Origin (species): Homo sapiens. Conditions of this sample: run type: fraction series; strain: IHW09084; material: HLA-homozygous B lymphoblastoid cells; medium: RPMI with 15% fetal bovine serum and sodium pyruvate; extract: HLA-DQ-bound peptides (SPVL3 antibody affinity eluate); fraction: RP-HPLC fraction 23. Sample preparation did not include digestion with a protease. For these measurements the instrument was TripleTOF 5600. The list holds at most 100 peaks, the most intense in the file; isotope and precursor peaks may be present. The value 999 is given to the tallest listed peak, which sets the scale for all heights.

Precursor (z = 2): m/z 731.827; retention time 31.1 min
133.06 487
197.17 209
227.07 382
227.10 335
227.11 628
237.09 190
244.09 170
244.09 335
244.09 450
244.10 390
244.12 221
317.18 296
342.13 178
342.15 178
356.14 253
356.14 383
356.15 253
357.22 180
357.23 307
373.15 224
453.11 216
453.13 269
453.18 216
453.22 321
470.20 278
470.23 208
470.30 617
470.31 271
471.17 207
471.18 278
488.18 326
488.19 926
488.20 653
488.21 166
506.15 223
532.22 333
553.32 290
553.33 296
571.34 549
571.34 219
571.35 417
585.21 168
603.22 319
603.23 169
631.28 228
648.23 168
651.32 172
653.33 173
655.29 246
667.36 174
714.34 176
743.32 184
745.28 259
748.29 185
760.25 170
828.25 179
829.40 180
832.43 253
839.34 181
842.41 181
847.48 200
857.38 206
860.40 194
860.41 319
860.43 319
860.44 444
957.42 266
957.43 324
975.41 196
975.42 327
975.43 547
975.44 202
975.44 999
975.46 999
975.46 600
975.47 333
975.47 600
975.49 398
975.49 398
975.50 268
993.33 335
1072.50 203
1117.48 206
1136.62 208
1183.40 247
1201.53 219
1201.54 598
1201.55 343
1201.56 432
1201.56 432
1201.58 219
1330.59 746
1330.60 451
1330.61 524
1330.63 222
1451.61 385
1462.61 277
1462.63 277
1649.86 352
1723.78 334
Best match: KDLLTCWDPEEN
ID confidence: very strong
PTMs: none | Elemental formula: C63H95N15O23S | Explained intensity: 20% | Backbone bonds with an ion: 8 of 11 | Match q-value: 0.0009 | Source protein: HLA class II histocompatibility antigen, DM beta chain (HLA-DMB, P28068) | Location: 48-59 | Taxon: Homo sapiens | Measured neutral mass: 1461.639 Da | Stretches of unproven order: K1-D2, C6-W7
Annotated peaks: 133.06 [y_1]; 227.10 [b_2-NH3]; 244.09 [y_2-H2O]; 244.12 [b_2]; 470.30 [b_4]; 471.17 [y_4-NH3]; 488.20 [y_4]; 553.33 [b_5-H2O]; 571.34 [b_5]; 585.21 [y_5-H2O]; 603.23 [y_5]; 860.43 [b_7]; 957.43 [b_8-H2O]; 975.46 [b_8]; 1072.50 [b_9]; 1201.53 [y_10-H2O]; 1201.56 [b_10]; 1330.60 [b_11]